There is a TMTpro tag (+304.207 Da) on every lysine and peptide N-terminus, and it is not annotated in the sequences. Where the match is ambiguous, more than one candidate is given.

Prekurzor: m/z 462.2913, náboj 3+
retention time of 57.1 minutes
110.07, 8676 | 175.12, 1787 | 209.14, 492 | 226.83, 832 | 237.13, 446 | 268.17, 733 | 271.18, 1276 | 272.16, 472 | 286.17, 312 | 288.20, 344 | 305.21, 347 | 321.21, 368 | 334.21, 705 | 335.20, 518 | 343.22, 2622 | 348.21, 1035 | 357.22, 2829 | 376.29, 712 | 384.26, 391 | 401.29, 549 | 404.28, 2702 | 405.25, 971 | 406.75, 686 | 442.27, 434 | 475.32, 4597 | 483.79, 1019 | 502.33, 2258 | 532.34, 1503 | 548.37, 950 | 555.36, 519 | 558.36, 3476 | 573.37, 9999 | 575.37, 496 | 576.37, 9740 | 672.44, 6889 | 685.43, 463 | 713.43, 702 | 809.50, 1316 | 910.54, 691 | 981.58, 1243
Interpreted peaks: 175.12 -> y1 | 288.20 -> y2 | 401.29 -> y3 | 502.33 -> y4 | 573.37 -> y5 | 672.44 -> y6 | 809.50 -> y7 | 405.25 -> y7++ | 910.54 -> y8 | 981.58 -> y9 | 404.28 -> b1 | 475.32 -> b2 | 576.37 -> b3 | 713.43 -> b4 | 357.22 -> b4++ | 406.75 -> b5++ | 442.27 -> b6++ | 271.18 -> y2-NH3 | 384.26 -> y3-NH3 | 555.36 -> y5-H2O | 558.36 -> b3-H2O | 348.21 -> b4-H2O++ | 483.79 -> b7-H2O++ | 376.29 -> a1 | 548.37 -> a3 | 685.43 -> a4 | 209.14 -> int HV-CO | 237.13 -> int HV | 268.17 -> int ATI-H2O | 272.16 -> int VAT | 286.17 -> int ATI | 110.07 -> imm H | 305.21 -> intact tag
Hits:
  VATHVATILR | 99%
Explained intensity: 91% | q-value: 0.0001 | Organism: Bdellovibrio bacteriovorus | Neutral mass: 1383.852 Da | Residues whose order the peaks leave open: none

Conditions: The material is from Bdellovibrio bacteriovorus HD100. Sample conditions: strain: HD100 and K-12 MG1655; material: cell pellet; genotype: wild type; medium: Ca/HEPES buffer. Protease used: trypsin. The instrument was Orbitrap Fusion Lumos.